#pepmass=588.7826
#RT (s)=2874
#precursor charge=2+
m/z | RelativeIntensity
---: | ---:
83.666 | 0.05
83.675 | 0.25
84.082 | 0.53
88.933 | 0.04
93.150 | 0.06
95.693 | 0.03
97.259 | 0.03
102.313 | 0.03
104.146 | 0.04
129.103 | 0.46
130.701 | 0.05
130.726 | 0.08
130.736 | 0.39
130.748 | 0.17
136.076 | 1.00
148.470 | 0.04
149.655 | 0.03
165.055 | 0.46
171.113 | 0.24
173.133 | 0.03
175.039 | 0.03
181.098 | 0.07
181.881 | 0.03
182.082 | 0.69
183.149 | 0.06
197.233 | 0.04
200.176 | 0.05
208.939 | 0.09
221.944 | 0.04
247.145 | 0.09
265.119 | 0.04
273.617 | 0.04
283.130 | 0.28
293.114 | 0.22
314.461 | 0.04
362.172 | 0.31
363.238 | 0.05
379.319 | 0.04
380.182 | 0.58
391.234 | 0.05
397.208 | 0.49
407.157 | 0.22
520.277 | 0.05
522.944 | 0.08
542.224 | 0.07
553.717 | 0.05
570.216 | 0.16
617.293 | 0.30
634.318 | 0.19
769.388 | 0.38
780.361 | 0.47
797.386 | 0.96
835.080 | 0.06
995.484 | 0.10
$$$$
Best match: KVYENYPTY (99%)
Theoretical neutral mass: 1175.5499 Da
Intensity explained: 63%
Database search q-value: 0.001
Organism: Homo sapiens
Precursor neutral mass: 1175.551 Da
Residues the ladder does not order: K1-Y3
Identified fragments: 182.082 y1 | 283.130 y2 | 380.182 y3 | 391.234 b3 | 520.277 b4 | 634.318 b5 | 797.386 b6 | 995.484 b8 | 265.119 y2-H2O | 362.172 y3-H2O | 617.293 b5-NH3 | 780.361 b6-NH3 | 200.176 a2 | 363.238 a3 | 769.388 a6 | 293.114 internal YE | 407.157 internal YEN | 570.216 internal YENY | 84.082 K-NH3 immonium | 136.076 Y immonium

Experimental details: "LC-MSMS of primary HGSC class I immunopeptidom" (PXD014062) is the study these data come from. The sample material stems from Homo sapiens. Sample details: material: ovarian tumor tissue; clinical group: high-grade serous ovarian carcinoma; extract: MHC class I immunoprecipitated peptides (W6/32). Enzyme field: none; sample not digested. Measured on Q Exactive HF.